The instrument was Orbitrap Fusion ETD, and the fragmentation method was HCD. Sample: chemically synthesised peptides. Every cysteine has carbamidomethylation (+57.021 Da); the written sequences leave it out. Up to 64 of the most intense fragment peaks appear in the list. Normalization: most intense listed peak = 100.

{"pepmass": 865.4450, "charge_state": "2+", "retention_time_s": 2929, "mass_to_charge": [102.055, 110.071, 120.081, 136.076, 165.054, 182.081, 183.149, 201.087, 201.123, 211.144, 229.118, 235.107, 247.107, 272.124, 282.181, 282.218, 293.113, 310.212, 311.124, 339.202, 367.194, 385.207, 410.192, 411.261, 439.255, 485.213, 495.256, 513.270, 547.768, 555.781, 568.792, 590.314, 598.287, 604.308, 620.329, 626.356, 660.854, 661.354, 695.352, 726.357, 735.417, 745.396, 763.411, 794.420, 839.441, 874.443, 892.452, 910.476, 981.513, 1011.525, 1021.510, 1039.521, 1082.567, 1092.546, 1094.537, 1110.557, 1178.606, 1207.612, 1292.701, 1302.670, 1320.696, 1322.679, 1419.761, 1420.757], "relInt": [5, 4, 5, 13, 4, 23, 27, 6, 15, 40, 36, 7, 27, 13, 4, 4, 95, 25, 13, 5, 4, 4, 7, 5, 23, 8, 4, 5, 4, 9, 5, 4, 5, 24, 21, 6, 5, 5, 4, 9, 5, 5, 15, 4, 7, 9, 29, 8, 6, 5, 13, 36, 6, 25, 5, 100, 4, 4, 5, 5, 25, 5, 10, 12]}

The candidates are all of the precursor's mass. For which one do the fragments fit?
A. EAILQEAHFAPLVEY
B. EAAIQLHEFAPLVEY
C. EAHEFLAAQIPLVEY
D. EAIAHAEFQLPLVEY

EAAIQLHEFAPLVEY, option B.

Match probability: 0.99
Matched peaks: 102.055 = a1 | 110.071 = Imm-H | 120.081 = Imm-F | 136.076 = Imm-Y | 182.081 = y1 | 183.149 = internal PL-CO | 201.087 = b2 | 201.123 = internal VE-CO | 211.144 = internal PL | 229.118 = internal VE | 272.124 = b3 | 282.181 = internal APL | 293.113 = y2-H2O | 310.212 = internal PLV | 311.124 = y2 | 367.194 = b4-H2O | 385.207 = b4 | 410.192 = y3 | 439.255 = internal PLVE | 485.213 = internal HEFA | 495.256 = b5-H2O | 513.270 = b5 | 555.781 = b10 2+ | 604.308 = b11 2+ | 620.329 = y5 | 626.356 = b6 | 660.854 = b12 2+ | 661.354 = b12 2+ M+1 | 735.417 = a7 | 745.396 = b7-H2O | 763.411 = b7 | 874.443 = b8-H2O | 892.452 = b8 | 1011.525 = a9 | 1021.510 = b9-H2O | 1039.521 = b9 | 1082.567 = a10 | 1092.546 = b10-H2O | 1110.557 = b10 | 1207.612 = b11 | 1292.701 = a12 | 1320.696 = b12 | 1419.761 = b13 | 1420.757 = b13 M+1